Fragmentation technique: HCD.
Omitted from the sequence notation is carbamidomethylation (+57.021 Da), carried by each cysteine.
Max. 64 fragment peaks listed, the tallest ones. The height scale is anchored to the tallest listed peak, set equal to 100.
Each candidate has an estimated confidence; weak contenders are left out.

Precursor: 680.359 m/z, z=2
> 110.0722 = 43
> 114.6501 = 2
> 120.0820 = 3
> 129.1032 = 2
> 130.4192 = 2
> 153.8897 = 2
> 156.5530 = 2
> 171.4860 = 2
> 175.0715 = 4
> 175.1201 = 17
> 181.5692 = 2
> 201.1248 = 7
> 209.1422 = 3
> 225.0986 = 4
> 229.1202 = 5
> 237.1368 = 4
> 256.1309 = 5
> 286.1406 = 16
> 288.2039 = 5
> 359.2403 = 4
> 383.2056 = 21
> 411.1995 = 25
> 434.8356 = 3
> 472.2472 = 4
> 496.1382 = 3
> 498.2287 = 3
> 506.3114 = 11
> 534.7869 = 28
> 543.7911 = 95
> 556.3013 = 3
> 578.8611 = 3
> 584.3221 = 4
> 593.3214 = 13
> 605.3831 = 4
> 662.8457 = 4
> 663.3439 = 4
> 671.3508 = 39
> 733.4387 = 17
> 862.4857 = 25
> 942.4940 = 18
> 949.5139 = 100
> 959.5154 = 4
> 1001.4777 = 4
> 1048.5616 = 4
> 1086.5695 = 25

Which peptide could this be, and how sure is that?
SSVHSEQVFALR
Estimated confidence: confident
Next best: none close

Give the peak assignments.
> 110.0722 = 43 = H immonium
> 114.6501 = 2 = n/a
> 120.0820 = 3 = F immonium
> 129.1032 = 2 = n/a
> 130.4192 = 2 = n/a
> 153.8897 = 2 = n/a
> 156.5530 = 2 = n/a
> 171.4860 = 2 = n/a
> 175.0715 = 4 = b2
> 175.1201 = 17 = y1
> 181.5692 = 2 = n/a
> 201.1248 = 7 = n/a
> 209.1422 = 3 = VH-CO internal
> 225.0986 = 4 = HS internal
> 229.1202 = 5 = n/a
> 237.1368 = 4 = VH internal
> 256.1309 = 5 = b3-H2O
> 286.1406 = 16 = n/a
> 288.2039 = 5 = y2
> 359.2403 = 4 = y3
> 383.2056 = 21 = a4
> 411.1995 = 25 = b4
> 434.8356 = 3 = n/a
> 472.2472 = 4 = n/a
> 496.1382 = 3 = n/a
> 498.2287 = 3 = b5
> 506.3114 = 11 = y4
> 534.7869 = 28 = y9-H2O++
> 543.7911 = 95 = y9++
> 556.3013 = 3 = n/a
> 578.8611 = 3 = n/a
> 584.3221 = 4 = y10-H2O++
> 593.3214 = 13 = y10++
> 605.3831 = 4 = y5
> 662.8457 = 4 = n/a
> 663.3439 = 4 = n/a
> 671.3508 = 39 = precursor-H2O++
> 733.4387 = 17 = y6
> 862.4857 = 25 = y7
> 942.4940 = 18 = n/a
> 949.5139 = 100 = y8
> 959.5154 = 4 = n/a
> 1001.4777 = 4 = b9
> 1048.5616 = 4 = n/a
> 1086.5695 = 25 = y9

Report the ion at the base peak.
The peak at m/z 949.5139 is the ion y8, which here means the last 8 residues (SEQVFALR), charge 1+.